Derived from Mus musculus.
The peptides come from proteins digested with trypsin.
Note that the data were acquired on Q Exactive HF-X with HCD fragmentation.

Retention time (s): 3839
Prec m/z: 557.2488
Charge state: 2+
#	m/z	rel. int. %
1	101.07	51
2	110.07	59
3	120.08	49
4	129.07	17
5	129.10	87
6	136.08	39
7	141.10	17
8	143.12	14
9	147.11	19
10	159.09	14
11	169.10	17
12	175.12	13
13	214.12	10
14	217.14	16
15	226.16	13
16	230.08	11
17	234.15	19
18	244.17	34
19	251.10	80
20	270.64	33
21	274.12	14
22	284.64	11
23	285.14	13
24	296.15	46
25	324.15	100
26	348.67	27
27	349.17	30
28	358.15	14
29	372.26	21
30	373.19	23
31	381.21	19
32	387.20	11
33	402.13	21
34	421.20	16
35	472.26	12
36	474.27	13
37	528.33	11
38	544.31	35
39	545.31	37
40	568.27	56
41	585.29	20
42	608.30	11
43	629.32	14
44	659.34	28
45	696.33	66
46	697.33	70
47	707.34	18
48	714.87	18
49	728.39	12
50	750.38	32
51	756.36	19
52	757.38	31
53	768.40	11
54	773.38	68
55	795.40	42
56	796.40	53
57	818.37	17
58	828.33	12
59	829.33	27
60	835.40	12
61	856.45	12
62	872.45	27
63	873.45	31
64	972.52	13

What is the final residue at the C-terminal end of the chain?
K = lysine.

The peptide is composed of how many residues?
8 residues in total.

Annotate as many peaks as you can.
m/z 101.07: imm(Q)
m/z 120.08: imm(F)
m/z 129.10: y1-H2O
m/z 136.08: imm(Y)
m/z 147.11: y1
m/z 234.15: y2
m/z 251.10: a2
m/z 381.21: y3
m/z 707.34: y5
m/z 818.37: y6-NH3
m/z 835.40: y6

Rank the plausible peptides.
DYQYYFSK
ID confidence: firm
Next best: none
Looks chimeric with: HWPFQVVNDGDKPK [z=3] - y2 244.17, b2 324.15, y3 372.26, b3 421.20, y5 544.31, b4 568.27, y6 659.34, b5 696.33, y7 773.38, b6 795.40, y8 872.45